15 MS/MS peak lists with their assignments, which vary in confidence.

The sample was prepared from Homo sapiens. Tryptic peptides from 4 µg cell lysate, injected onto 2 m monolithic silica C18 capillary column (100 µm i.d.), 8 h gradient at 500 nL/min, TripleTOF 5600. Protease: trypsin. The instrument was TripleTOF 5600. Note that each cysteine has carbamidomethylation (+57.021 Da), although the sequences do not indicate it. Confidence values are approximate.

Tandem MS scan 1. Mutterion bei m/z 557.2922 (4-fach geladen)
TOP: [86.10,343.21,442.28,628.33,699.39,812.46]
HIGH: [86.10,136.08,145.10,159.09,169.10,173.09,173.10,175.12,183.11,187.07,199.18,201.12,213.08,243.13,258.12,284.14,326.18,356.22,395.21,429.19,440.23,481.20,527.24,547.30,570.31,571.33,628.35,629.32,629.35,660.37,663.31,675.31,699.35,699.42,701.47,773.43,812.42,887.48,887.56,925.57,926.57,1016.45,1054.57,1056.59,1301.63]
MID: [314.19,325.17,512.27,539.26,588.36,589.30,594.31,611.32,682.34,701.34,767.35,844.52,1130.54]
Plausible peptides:
- TALPTSGSSAGELELLAGEVPAR: highly likely, 90%
Fragment matches:
mz,ion
86.10,L/I immonium
145.10,a2
175.12,y1
326.18,y3-NH3
343.21,y3
442.28,y4
571.33,y5
611.32,y6-NH3
628.33,b7
628.35,y6
682.34,y7-NH3
699.39,y7
812.46,y8
1054.57,y22-NH3^2
1301.63,b14

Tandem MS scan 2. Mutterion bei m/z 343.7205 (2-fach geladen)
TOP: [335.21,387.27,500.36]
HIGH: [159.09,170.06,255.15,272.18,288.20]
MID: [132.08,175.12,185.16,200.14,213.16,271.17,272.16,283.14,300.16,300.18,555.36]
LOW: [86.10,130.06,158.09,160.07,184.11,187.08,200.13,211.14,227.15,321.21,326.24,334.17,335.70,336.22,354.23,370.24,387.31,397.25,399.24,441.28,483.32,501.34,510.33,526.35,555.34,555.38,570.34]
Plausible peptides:
- KGGGVIR: more likely than not, 70%
- another sequence or form: less likely, 30%
Fragment matches:
mz,ion
86.10,L/I immonium
175.12,y1
271.17,y2-NH3
283.14,b4-NH3
288.20,y2
300.16,b4
335.21,precursor-NH3^2
370.24,y3-NH3
387.27,y3
399.24,b5

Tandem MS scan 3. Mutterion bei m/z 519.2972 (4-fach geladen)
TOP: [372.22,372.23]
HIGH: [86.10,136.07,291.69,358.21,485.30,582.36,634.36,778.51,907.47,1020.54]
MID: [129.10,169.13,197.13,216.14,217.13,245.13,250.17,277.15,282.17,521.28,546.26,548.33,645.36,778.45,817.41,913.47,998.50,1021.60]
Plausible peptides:
- VSITFDPFLYLPVPLPQK: about even, 60%
- another sequence or form: about even, 40%
Fragment matches:
mz,ion
86.10,L/I immonium
291.69,y5^2
358.21,int. PFL
485.30,y4
521.28,int. PFLY
582.36,y5
634.36,int. PFLYL
907.47,b8
1020.54,b9

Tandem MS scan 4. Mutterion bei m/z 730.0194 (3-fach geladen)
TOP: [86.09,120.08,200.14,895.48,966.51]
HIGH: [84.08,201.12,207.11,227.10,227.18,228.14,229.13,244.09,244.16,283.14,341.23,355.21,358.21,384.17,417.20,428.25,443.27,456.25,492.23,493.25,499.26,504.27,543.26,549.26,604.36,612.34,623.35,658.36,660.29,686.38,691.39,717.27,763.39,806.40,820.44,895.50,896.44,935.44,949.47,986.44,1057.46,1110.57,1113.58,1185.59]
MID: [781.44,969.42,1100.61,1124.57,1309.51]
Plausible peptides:
- NLIDSMDQSAFAGFSFVNPK: highly likely, 90%
Fragment matches:
mz,ion
86.09,L/I immonium
120.08,F immonium
200.14,a2
228.14,b2
341.23,b3
358.21,y3
428.25,a4
456.25,b4
691.39,y6
820.44,y7-H2O
895.48,y8
949.47,y9-NH3
966.51,y9
986.44,b9-H2O
1057.46,b10-H2O
1113.58,y10

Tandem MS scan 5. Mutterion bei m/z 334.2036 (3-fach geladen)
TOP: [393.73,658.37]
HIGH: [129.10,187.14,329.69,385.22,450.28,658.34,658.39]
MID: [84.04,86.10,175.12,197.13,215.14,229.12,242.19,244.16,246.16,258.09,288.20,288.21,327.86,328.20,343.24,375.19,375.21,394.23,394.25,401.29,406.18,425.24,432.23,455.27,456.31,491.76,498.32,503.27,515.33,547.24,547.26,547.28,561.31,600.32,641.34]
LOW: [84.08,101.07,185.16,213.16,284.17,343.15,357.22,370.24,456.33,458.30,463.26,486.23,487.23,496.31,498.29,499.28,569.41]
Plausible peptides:
- TLKPCLLR: almost certain, 99%
Fragment matches:
mz,ion
84.08,K-NH3 immonium
86.10,L/I immonium
175.12,y1
187.14,a2
197.13,b2-H2O
215.14,b2
242.19,int. LK
258.09,int. PC
328.20,precursor-H2O^3
329.69,y5^2
343.24,b3
385.22,y6-NH3^2
393.73,y6^2
401.29,y3
450.28,y7^2
561.31,y4
600.32,b5
641.34,y5-NH3
658.37,y5

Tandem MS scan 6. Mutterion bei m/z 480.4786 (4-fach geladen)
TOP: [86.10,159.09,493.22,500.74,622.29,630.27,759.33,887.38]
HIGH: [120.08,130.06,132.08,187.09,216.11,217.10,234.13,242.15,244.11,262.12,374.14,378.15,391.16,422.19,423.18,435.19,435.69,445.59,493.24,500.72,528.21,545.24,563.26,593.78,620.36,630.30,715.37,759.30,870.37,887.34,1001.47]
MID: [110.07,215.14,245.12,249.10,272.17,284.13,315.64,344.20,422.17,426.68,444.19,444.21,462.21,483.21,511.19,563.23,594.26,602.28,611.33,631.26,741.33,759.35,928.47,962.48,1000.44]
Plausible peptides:
- NFEATLGWLQEHACSR: almost certain, 99%
Fragment matches:
mz,ion
86.10,L/I immonium
110.07,H immonium
120.08,F immonium
159.09,W immonium
215.14,int. TL
234.13,a2
242.15,int. LQ
244.11,b2-H2O
245.12,y2-NH3
262.12,b2
315.64,y5^2
374.14,b3-NH3
391.16,b3
422.17,y3
435.19,y7-H2O^2
435.69,y7-NH3^2
444.19,y7^2
462.21,b4
493.22,y4
500.74,y8^2
545.24,b5-H2O
563.26,b5
593.78,y9^2
602.28,y15^3
622.29,y10^2
630.27,y5
759.33,y6
870.37,y7-NH3
887.38,y7

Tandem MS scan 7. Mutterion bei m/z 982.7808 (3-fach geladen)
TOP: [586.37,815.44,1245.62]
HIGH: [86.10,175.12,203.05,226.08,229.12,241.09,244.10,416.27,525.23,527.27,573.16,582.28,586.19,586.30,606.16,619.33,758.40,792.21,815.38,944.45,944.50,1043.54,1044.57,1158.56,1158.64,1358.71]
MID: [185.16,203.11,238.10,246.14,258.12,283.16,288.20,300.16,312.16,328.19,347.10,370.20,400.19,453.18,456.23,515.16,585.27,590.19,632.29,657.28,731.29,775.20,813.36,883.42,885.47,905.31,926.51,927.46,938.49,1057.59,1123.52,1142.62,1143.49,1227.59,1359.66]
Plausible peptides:
- [Acetyl]-CENCADLVEVLNEISDVEGGDGLQLR: almost certain, 99%
Fragment matches:
mz,ion
175.12,y1
288.20,y2
300.16,int. ADL
328.19,int. DLV
347.10,int. CAD
416.27,y3
586.37,y5
606.16,b4
758.40,y7
775.20,b6-NH3
792.21,b6
815.44,y8
905.31,b7
927.46,y9-NH3
1043.54,y10
1158.56,y11
1227.59,y12-H2O
1245.62,y12
1358.71,y13

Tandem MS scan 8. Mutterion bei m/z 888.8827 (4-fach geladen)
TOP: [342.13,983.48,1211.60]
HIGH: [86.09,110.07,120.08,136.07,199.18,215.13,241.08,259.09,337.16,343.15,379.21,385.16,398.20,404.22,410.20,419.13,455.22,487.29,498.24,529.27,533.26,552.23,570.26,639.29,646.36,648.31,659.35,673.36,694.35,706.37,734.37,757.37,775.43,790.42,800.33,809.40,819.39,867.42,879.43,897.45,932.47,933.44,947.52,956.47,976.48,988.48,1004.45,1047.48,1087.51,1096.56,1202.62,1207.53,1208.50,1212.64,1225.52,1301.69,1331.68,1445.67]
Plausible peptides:
- IQHAQQTCEECSTLFGEYYCDICHLFDK: highly likely, 90%
Fragment matches:
mz,ion
120.08,F immonium
379.21,b3
410.20,y6^2
659.35,y5
706.37,b6
819.39,y6
932.47,y7
1047.48,y8
1207.53,y9
1208.50,b10-NH3
1225.52,b10

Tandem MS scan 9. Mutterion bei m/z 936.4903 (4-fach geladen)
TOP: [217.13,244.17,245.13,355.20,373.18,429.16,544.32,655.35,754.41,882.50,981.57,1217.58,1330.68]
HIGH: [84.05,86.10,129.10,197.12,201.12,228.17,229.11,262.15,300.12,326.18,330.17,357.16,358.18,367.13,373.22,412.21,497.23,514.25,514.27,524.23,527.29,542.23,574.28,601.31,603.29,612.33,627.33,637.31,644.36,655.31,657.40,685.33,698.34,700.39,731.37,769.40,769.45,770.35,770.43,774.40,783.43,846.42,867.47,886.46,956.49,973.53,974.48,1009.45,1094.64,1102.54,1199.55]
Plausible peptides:
- VKPDSEILVIENGTAFPFQVEVLDESDNITAQPK: highly likely, 90%
Fragment matches:
mz,ion
84.05,E-H2O immonium
86.10,L/I immonium
228.17,b2
244.17,y2
330.17,int. SEI
355.20,y3-NH3
429.16,int. PDSE
527.29,b5
544.32,y5
657.40,y6
754.41,y7-NH3
769.40,b7
882.50,b8
886.46,y8
956.49,y9-NH3
981.57,b9
1094.64,b10
1102.54,y10
1199.55,y11-H2O
1217.58,y11
1330.68,y12

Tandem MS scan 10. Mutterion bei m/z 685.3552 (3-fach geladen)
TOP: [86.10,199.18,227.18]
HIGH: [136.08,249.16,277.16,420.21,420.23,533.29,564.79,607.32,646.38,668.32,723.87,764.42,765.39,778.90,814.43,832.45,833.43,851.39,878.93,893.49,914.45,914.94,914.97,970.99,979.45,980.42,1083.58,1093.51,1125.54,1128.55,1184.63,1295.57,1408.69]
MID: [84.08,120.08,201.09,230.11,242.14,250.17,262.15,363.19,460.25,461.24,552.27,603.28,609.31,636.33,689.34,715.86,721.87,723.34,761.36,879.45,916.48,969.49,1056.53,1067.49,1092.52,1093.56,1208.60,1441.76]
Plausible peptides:
- ILAEADGLSTNHWLIGTDK: almost certain, 99%
Fragment matches:
mz,ion
84.08,K-NH3 immonium
86.10,L/I immonium
199.18,a2
227.18,b2
363.19,y3
420.21,y4
533.29,y5
603.28,b12-NH3^2
636.33,y11^2
646.38,y6
778.90,y14^2
832.45,y7
878.93,y16^2
914.45,y17^2
970.99,y18^2
1408.69,b13
1441.76,y13

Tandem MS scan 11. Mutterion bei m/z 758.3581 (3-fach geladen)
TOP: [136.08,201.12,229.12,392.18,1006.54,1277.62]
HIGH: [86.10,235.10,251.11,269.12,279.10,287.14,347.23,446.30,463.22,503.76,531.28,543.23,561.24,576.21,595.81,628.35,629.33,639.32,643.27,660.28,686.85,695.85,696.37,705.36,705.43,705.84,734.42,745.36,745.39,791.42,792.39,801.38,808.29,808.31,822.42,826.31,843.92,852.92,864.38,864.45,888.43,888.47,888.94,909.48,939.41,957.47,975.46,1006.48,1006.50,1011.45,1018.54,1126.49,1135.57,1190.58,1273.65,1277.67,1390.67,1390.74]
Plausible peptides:
- NGSCGVSYIAQEPGNYEVSIK via the M+1 peak: highly likely, 90%
Fragment matches:
mz,ion
86.10,L/I immonium
136.08,Y immonium
347.23,y3
446.30,y4
503.76,y9^2
808.29,b8-NH3
909.48,y8
1006.54,y9
1135.57,y10

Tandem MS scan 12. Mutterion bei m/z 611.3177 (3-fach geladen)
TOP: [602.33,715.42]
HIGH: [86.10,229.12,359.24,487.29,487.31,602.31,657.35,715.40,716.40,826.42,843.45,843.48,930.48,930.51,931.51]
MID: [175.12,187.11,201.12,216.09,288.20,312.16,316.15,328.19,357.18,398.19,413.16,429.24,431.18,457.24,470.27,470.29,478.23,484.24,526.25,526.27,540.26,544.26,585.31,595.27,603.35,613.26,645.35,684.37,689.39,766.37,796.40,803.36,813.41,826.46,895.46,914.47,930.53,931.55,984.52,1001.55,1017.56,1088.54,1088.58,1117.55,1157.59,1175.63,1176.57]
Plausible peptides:
- IDVESLSSASQLDQALR: almost certain, 99%
Fragment matches:
mz,ion
86.10,L/I immonium
175.12,y1
201.12,a2
229.12,b2
288.20,y2
316.15,int. VES
328.19,b3
359.24,y3
429.24,a4
457.24,b4
470.27,y4-NH3
487.31,y4
526.25,b5-H2O
544.26,b5
585.31,y5-NH3
602.33,y5
657.35,b6
715.40,y6
813.41,b8-H2O
826.46,y7-NH3
843.48,y7
930.51,y8
984.52,y9-NH3
1001.55,y9
1088.58,y10
1117.55,b11
1157.59,y11-H2O
1175.63,y11

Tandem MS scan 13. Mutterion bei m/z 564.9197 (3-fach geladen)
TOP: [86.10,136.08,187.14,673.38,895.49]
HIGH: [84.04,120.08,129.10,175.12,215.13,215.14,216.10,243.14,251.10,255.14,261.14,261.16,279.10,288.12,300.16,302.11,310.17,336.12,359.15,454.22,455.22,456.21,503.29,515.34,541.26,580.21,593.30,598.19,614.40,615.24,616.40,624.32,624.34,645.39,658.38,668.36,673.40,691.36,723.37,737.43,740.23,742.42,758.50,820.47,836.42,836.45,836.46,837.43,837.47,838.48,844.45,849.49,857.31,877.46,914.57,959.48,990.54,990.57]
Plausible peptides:
- YDGFDCVYGLELNK: highly likely, 90%
Fragment matches:
mz,ion
84.04,E-H2O immonium
86.10,L/I immonium
120.08,F immonium
129.10,y1-H2O
136.08,Y immonium
243.14,y4-H2O^2
261.16,y2
279.10,b2
336.12,b3
503.29,y4
580.21,b5-H2O
673.38,y6
740.23,b6-H2O
836.45,y7
857.31,b7

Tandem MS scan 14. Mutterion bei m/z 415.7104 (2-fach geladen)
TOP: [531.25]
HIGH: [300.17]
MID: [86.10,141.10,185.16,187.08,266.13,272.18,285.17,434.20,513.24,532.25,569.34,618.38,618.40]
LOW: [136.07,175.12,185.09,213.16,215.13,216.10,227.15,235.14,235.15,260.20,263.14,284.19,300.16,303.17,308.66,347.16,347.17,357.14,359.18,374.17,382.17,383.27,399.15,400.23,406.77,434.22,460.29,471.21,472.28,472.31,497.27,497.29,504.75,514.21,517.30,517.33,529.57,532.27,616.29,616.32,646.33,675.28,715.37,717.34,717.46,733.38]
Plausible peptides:
- LWPSGDR: almost certain, 98%
Fragment matches:
mz,ion
86.10,L/I immonium
175.12,y1
266.13,y5^2
272.18,a2
300.17,b2
347.17,y3
357.14,int. PSGD
434.20,y4
513.24,y5-H2O
531.25,y5
717.34,y6

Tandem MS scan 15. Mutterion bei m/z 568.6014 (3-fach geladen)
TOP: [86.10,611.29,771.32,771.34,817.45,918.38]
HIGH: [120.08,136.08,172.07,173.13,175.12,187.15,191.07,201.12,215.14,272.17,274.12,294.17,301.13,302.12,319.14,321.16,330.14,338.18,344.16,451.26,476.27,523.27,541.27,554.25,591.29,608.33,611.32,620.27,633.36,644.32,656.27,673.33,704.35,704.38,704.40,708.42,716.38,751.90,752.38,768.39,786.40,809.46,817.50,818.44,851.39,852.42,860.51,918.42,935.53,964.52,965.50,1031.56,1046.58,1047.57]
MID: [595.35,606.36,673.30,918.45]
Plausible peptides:
- TLESQNLFCCLYR: almost certain, 99%
Fragment matches:
mz,ion
86.10,L/I immonium
120.08,F immonium
136.08,Y immonium
175.12,y1
187.15,a2
215.14,b2
321.16,y2-NH3
330.14,int. SQN
338.18,y2
541.27,b5-H2O
611.29,y4
768.39,b7-H2O
771.32,y5
786.40,b7
918.38,y6